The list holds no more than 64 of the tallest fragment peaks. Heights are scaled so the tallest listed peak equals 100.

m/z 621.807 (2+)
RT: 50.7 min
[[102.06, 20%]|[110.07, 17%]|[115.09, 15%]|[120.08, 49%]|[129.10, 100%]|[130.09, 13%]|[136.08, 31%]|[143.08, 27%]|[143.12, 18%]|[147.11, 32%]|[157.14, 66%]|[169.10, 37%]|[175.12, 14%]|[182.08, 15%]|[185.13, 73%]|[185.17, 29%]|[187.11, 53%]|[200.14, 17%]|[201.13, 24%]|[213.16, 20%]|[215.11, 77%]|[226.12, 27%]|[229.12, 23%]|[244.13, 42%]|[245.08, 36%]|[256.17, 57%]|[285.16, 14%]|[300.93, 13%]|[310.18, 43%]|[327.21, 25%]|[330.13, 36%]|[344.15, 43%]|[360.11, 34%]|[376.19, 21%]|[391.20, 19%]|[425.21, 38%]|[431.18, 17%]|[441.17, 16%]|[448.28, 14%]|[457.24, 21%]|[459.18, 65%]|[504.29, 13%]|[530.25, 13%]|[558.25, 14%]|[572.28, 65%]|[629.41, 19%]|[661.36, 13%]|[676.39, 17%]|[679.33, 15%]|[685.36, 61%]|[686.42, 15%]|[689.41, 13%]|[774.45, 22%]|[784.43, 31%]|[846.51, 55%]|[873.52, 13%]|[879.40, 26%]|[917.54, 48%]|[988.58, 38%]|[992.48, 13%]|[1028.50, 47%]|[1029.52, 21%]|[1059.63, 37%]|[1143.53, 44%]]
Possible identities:
1. VDDEVLFDKY (prob. 99%)
Modified residues: none
Elemental formula: C57H83N11O20
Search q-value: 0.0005
Source protein: Co-chaperonin GroES (groES, A0AB35G1H9)
Location: 60-69
Species: Leuconostoc gelidum
Cleavage: one end was not made by the enzyme
Order taken from the database: none
Fragment matches: 102.06 [immonium E]; 120.08 [immonium F]; 136.08 [immonium Y]; 182.08 [y_1]; 187.11 [a_2]; 215.11 [b_2]; 310.18 [y_2]; 330.13 [b_3]; 344.15 [int. DEV]; 360.11 [int. DDE]; 376.19 [int. LFD]; 391.20 [int. FDK]; 425.21 [y_3]; 431.18 [a_4]; 441.17 [b_4-H2O]; 457.24 [int. DEVL]; 459.18 [b_4]; 530.25 [a_5]; 558.25 [b_5]; 572.28 [y_4]; 685.36 [y_5]; 784.43 [y_6]; 1028.50 [y_8]; 1143.53 [y_9]

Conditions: Enzyme used for proteolysis: trypsin. Precursors were fragmented using HCD; instrument: Q Exactive HF-X.